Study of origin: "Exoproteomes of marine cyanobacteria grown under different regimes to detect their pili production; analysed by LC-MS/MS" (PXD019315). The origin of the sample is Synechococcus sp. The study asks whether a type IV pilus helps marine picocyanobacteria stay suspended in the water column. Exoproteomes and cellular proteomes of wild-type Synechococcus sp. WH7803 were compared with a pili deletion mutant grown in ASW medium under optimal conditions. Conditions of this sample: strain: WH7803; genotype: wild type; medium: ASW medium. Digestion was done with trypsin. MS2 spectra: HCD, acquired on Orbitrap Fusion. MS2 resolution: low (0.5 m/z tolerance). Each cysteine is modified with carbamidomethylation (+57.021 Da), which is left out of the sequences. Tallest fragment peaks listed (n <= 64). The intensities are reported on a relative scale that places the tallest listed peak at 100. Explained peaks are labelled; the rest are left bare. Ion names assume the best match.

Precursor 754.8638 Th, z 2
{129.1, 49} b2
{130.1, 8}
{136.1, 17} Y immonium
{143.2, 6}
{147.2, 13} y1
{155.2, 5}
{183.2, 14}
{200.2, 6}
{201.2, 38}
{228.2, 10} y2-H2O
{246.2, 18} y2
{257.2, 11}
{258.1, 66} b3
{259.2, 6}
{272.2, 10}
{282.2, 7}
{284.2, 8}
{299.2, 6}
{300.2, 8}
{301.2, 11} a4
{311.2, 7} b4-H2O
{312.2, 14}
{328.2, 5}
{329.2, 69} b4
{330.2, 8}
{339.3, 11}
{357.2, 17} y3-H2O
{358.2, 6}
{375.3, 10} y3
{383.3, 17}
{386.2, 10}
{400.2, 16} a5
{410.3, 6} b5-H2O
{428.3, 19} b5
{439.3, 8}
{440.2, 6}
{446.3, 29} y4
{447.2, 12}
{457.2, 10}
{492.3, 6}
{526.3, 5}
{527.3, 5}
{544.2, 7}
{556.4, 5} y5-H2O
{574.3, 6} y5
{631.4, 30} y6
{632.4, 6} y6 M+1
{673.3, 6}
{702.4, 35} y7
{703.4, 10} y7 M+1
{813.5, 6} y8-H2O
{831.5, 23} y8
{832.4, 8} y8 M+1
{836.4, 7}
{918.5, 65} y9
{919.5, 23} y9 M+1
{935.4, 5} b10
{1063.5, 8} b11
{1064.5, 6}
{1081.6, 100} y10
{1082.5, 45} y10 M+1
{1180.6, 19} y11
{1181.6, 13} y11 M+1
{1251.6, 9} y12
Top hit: GAEAVYSEAGQAEVK (prob. 0.99)
Mass error: -1.6 ppm; Bond coverage: 13 of 14; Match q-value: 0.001; Observed mass: 1507.713 Da; Order not fixed by the main ion series: G1-A2